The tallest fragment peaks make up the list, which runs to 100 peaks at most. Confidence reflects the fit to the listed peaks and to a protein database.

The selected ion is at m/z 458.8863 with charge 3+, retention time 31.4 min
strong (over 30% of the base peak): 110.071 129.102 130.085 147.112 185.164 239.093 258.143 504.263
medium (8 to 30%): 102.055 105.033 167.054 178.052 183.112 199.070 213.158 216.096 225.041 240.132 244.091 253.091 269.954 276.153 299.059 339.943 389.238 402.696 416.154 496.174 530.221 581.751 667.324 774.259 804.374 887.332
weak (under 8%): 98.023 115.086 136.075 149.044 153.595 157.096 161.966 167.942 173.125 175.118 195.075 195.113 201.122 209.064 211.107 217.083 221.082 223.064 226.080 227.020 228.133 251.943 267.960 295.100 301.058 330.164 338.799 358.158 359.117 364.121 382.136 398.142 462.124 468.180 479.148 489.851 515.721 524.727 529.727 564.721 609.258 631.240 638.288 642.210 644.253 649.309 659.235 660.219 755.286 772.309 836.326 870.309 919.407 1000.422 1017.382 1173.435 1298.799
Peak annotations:
mz,ion
102.06,imm E
110.07,imm H
129.10,y1-H2O
130.09,y1-NH3
136.08,imm Y
147.11,y1
185.16,a2
213.16,b2
216.10,internal NE-CO
226.08,internal NE-H2O
228.13,internal LN
244.09,internal NE
253.09,internal DH
258.14,y2-H2O
276.15,y2
358.16,internal DLE
359.12,internal NED
364.12,internal EDH-H2O
382.14,internal EDH
389.24,y3
402.70,y6^2
416.15,internal DHY
496.17,internal NEDH
504.26,y4
515.72,y8-H2O^2
524.73,y8^2
581.75,y9^2
638.29,y10^2
649.31,y5-H2O
667.32,y5
804.37,y6
919.41,y7
Top hit: VLNEDHYDLEK
Confidence in the match: firm
Monoisotopic mass: 1373.6463 Da
Error: -6.7 ppm
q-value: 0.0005
Order not fixed by the main ion series: none

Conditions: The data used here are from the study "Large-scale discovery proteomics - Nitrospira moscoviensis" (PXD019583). Origin (species): Nitrospira moscoviensis. The sample: run type: fraction series; strain: M-1; genome: NZ_CP011801.1; material: cells; medium: NOB mineral salts medium with nitrite; setting: membrane bioreactor, steady state; extract: soluble protein fraction, high pH reversed-phase fractionated; fraction: high pH fraction 1. Cleaved with trypsin. Spectra were acquired on Q Exactive.